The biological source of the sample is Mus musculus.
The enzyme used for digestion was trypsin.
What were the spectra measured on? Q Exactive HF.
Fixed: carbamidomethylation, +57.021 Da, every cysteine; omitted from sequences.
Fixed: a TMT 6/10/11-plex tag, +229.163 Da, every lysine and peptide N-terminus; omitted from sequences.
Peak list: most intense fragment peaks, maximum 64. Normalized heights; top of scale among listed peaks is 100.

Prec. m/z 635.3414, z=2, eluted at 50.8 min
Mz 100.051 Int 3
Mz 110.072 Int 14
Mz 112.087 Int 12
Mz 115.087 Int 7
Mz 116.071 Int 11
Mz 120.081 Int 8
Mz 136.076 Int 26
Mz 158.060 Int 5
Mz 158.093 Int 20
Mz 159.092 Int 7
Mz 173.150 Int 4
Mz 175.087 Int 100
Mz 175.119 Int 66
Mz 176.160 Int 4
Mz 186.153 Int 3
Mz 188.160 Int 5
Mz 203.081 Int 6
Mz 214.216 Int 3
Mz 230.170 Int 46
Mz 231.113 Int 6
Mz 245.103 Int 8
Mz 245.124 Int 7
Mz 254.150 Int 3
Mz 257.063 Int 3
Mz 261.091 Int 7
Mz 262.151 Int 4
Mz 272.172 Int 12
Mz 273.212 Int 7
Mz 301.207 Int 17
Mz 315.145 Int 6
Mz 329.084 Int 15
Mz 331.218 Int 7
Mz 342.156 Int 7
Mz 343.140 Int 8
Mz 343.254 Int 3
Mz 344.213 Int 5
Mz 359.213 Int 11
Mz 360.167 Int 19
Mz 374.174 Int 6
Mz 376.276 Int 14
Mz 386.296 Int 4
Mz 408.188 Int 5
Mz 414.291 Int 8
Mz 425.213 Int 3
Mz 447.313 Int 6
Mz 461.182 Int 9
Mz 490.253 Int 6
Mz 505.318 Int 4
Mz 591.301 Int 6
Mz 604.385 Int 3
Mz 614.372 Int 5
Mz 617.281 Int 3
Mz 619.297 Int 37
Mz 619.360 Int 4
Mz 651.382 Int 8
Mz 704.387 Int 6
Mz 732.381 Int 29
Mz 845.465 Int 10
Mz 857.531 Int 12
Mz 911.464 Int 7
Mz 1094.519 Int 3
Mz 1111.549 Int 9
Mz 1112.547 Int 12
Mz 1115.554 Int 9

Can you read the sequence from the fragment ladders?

For the precursor at m/z 635.3414 in charge state 2+, the neutral mass is 1268.668 Da.

With water plus a proton (19.018) as the starting point, the y ladder from the C-terminus reads:
y1 175.119: +156.101 = R
y2 262.151: +87.032 = S
y3 425.213: +163.062 = Y
y5 651.382: +226.169 = possibly L/I + L/I
y7 911.464: +260.082 = a gap that may be E + M (this step gives no order)
Gap between the last y ion and the whole peptide (MH+): 358.21 = E with the terminal +229.16

b series, read from the N-terminus, beginning at a proton (1.007):
b1 359.213: +358.206 = E with the terminal +229.16
b2 490.253: +131.040 = M
b3 619.297: +129.044 = E
b4 732.381: +113.084 = L/I
b5 845.465: +113.084 = L/I
Taking water and the last b ion from MH+ leaves 406.20 = a gap, not read here

The matching peptide is EMELIYSR; 1268.664 Da is its calculated mass. The masses do not tell L from I, so that choice is not read from the ladders.

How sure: 0.99
Assignments: 112.09 is imm. R-NH3 | 136.08 is imm. Y | 158.09 is y1-NH3 | 175.12 is y1 | 230.17 is intact tag | 245.12 is y2-NH3 | 262.15 is y2 | 331.22 is a1 | 359.21 is b1 | 374.17 is int MEL | 408.19 is y3-NH3 | 425.21 is y3 | 490.25 is b2 | 591.30 is a3 | 619.30 is b3 | 651.38 is y5 | 704.39 is a4 | 732.38 is b4 | 845.47 is b5 | 911.46 is y7